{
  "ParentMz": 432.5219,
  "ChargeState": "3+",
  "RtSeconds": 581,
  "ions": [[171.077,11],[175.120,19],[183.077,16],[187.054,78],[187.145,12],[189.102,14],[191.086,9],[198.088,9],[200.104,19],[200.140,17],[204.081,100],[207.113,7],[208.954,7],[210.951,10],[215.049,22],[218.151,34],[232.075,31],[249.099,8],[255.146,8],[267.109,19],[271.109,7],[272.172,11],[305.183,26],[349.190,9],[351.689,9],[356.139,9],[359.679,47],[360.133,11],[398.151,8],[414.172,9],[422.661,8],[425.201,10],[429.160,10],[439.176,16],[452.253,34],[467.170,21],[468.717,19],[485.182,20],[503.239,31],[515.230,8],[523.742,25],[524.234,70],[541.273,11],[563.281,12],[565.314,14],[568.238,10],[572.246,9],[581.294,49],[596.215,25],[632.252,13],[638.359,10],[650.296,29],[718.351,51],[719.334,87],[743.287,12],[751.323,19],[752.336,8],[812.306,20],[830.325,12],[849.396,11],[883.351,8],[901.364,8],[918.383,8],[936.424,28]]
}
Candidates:
* C(+57.02)AQSMHEFSAK 99%
Calculated monoisotopic mass: 1294.5434 Da
Precursor error: +0.3 ppm
Backbone bonds with an ion: 8 of 10
Precursor neutral mass: 1294.544 Da
Stretches of unproven order: C1-A2, A10-K11
Matched peaks:
204.081  a2
524.234  y9-NH3++
718.351  y6
581.294  y5
359.679  y6++
452.253  y4
218.151  y2
232.075  b2
936.424  y8
305.183  y3
523.742  y9-H2O++
485.182  internal SMHE
468.717  y8++
200.104  internal AQ
267.109  internal HE
200.140  y2-H2O
563.281  y5-H2O
849.396  y7
360.133  b3
425.201  y7++
429.160  b4-H2O
356.139  internal SMH
422.661  b7++
398.151  internal MHE
249.099  internal HE-H2O

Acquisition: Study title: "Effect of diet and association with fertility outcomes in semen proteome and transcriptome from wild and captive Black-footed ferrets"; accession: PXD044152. Sample origin: Mustela nigripes. Semen from wild and captive black-footed ferrets kept on different diets (wild prairie dog diet, control horsemeat diet, vitamin E supplemented diet, carcass diet) was profiled by proteomics and transcriptomics to explore links between diet, captivity and fertility. For proteomics, semen from animals of the same diet group was pooled because protein amounts were small. Sample details: material: semen (pooled by diet group); method: C18 nanoLC 60 min, Orbitrap Exploris 480, data-dependent acquisition. The sample was digested using trypsin.